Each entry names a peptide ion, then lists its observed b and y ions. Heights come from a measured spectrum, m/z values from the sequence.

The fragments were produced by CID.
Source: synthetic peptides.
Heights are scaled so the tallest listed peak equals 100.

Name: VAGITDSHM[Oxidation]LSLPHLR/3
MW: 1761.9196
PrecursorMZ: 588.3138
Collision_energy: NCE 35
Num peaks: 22
171.113 2 b2
228.134 3 b3
261.661 2 y4²⁺
341.218 3 b4
425.262 1 y3
464.713 1 b9²⁺
521.255 2 b10²⁺
522.315 14 y4
557.293 2 b6
560.308 3 y9²⁺
564.771 3 b11²⁺
603.824 7 y10²⁺
635.399 2 y5
661.338 8 y11²⁺
711.862 37 y12²⁺
722.431 3 y6
738.369 1 b14²⁺
768.404 7 y13²⁺
794.911 2 b15²⁺
796.914 100 y14²⁺
832.433 24 y15²⁺
835.515 1 y7

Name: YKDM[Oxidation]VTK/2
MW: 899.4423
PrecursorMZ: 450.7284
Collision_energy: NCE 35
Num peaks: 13
147.113 6 y1
248.160 8 y2
292.166 18 b2
347.229 3 y3
369.197 21 y6²⁺
377.676 2 b6²⁺
407.193 11 b3
494.264 14 y4
554.228 2 b4
609.291 100 y5
653.296 5 b5
737.386 11 y6
754.344 11 b6

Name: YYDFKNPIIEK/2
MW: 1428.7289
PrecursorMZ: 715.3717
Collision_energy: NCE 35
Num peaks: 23
276.155 30 y2
300.192 8 y5²⁺
327.134 21 b2
389.239 37 y3
421.261 8 y7²⁺
442.161 83 b3
464.714 1 b7²⁺
494.795 39 y8²⁺
502.324 8 y4
521.256 2 b8²⁺
552.308 97 y9²⁺
589.229 17 b4
599.376 70 y5
633.840 59 y10²⁺
831.367 38 b6
841.514 73 y7
928.420 2 b7
988.583 83 y8
1041.504 30 b8
1103.609 100 y9
1154.588 59 b9
1266.673 5 y10
1283.631 28 b10

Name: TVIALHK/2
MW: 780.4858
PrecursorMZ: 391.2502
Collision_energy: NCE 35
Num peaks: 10
147.113 2 y1
201.123 29 b2
284.172 2 y2
291.192 7 y5²⁺
314.207 4 b3
340.726 3 y6²⁺
397.256 2 y3
468.293 17 y4
581.377 100 y5
635.388 4 b6

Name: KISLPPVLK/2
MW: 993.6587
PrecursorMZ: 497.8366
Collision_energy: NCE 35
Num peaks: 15
147.113 2 y1
242.186 9 b2
260.197 5 y2
329.218 1 b3
424.784 5 b8²⁺
433.789 1 y8²⁺
442.302 11 b4
456.318 2 y4
539.355 1 b5
553.371 43 y5
666.455 8 y6
735.476 11 b7
753.487 100 y7
848.560 12 b8
866.571 53 y8

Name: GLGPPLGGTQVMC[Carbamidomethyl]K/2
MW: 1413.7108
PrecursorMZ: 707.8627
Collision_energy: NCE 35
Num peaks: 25
307.143 4 y2
325.187 2 b4
422.240 3 b5
438.184 11 y3
535.324 16 b6
537.252 7 y4
545.773 3 y10²⁺
592.345 5 b7
594.299 100 y11²⁺
622.810 95 y12²⁺
649.367 2 b8
665.311 6 y5
679.352 5 y13²⁺
750.414 2 b9
766.359 3 y6
823.380 10 y7
878.473 4 b10
880.402 33 y8
977.541 8 b11
993.486 3 y9
1090.538 19 y10
1108.582 4 b12
1187.591 3 y11
1244.613 2 y12
1268.613 4 b13

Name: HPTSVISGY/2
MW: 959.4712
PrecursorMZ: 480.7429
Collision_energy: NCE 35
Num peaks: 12
182.081 41 y1
235.119 3 b2
239.103 32 y2
326.135 67 y3
361.695 1 b7²⁺
390.206 3 b8²⁺
439.219 16 y4
522.267 17 b5
635.351 100 b6
722.383 49 b7
726.367 1 y7
779.405 64 b8

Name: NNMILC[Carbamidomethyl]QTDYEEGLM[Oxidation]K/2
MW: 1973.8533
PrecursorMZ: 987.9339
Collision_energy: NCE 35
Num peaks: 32
294.148 4 y2
360.134 37 b3
407.232 4 y3
464.254 23 y4
473.218 29 b4
586.302 18 b5
593.296 22 y5
615.271 1 y10²⁺
695.287 3 y11²⁺
722.339 29 y6
746.332 9 b6
751.829 4 y12²⁺
808.371 7 y13²⁺
873.891 15 y14²⁺
874.391 31 b7
885.402 26 y7
930.912 4 y15²⁺
975.439 11 b8
1000.429 32 y8
1090.466 13 b9
1101.477 44 y9
1229.535 34 y10
1253.529 10 b10
1382.572 16 b11
1389.566 94 y11
1502.650 100 y12
1511.614 18 b12
1568.636 2 b13
1615.734 23 y13
1681.720 8 b14
1746.775 2 y14
1828.755 5 b15

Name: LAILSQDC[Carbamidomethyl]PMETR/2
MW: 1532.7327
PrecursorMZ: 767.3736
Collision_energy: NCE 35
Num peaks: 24
276.167 14 y2
298.213 19 b3
405.209 10 y3
411.297 12 b4
498.329 7 b5
518.713 2 y8²⁺
536.250 3 y4
562.229 7 y9²⁺
618.771 30 y10²⁺
626.387 11 b6
633.302 65 y5
675.313 48 y11²⁺
710.832 3 y12²⁺
741.414 26 b7
793.333 51 y6
901.445 21 b8
908.360 53 y7
1036.419 39 y8
1123.451 100 y9
1129.538 9 b10
1236.535 24 y10
1258.581 19 b11
1349.619 2 y11
1359.628 5 b12

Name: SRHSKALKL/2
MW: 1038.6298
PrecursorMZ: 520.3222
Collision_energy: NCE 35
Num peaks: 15
244.140 2 b2
260.197 8 y2
373.281 3 y3
381.199 2 b3
390.727 10 b7²⁺
398.756 1 y7²⁺
444.318 4 y4
454.775 100 b8²⁺
468.231 2 b4
476.806 1 y8²⁺
596.326 8 b5
659.445 1 y6
667.363 7 b6
780.448 27 b7
796.504 3 y7

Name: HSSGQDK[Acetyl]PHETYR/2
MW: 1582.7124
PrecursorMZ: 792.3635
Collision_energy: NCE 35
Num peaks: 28
225.098 4 b2
312.130 2 b3
338.182 5 y2
439.230 22 y3
440.201 3 b8²⁺
486.749 2 y7²⁺
497.210 3 b5
544.262 1 y8²⁺
568.273 19 y4
573.252 2 b10²⁺
612.237 65 b6
636.802 6 y10²⁺
680.318 24 y11²⁺
705.331 12 y5
723.834 53 y12²⁺
782.343 60 b7
802.384 88 y6
879.396 3 b8
972.490 100 y7
1016.454 12 b9
1087.517 15 y8
1145.497 18 b10
1215.575 2 y9
1246.545 3 b11
1272.597 25 y10
1359.629 44 y11
1409.608 6 b12
1446.661 13 y12

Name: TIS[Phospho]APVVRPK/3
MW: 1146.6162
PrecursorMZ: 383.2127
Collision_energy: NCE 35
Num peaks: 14
147.113 2 y1
215.139 28 b2
244.166 3 y2
250.171 2 y4²⁺
299.705 1 y5²⁺
348.232 26 y6²⁺
400.267 5 y3
453.174 3 b4
467.250 100 y8²⁺
499.335 9 y4
501.263 2 b9²⁺
523.792 2 y9²⁺
598.404 3 y5
695.456 1 y6

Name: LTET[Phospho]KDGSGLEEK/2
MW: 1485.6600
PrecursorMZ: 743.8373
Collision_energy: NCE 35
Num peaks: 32
215.139 2 b2
276.155 21 y2
331.671 16 y6²⁺
344.182 3 b3
384.662 1 b6²⁺
405.198 7 y3
413.173 11 b7²⁺
456.689 2 b8²⁺
481.743 6 y9²⁺
518.282 5 y4
525.196 2 b4
541.742 2 b10²⁺
572.250 7 y10²⁺
575.304 19 y5
606.263 4 b11²⁺
636.771 4 y11²⁺
653.291 19 b5
662.336 13 y6
670.784 22 b12²⁺
687.295 32 y12²⁺
719.357 100 y7
768.318 28 b6
825.339 3 b7
834.384 75 y8
912.371 5 b8
962.479 47 y9
969.392 2 b9
1082.477 9 b10
1143.493 5 y10
1211.519 19 b11
1272.536 2 y11
1340.562 11 b12

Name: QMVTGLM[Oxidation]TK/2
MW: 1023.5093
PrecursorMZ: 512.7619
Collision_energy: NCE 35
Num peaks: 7
248.160 10 y2
359.175 20 b3
383.212 30 y7²⁺
395.196 40 y3
565.301 100 y5
666.349 100 y6
765.417 40 y7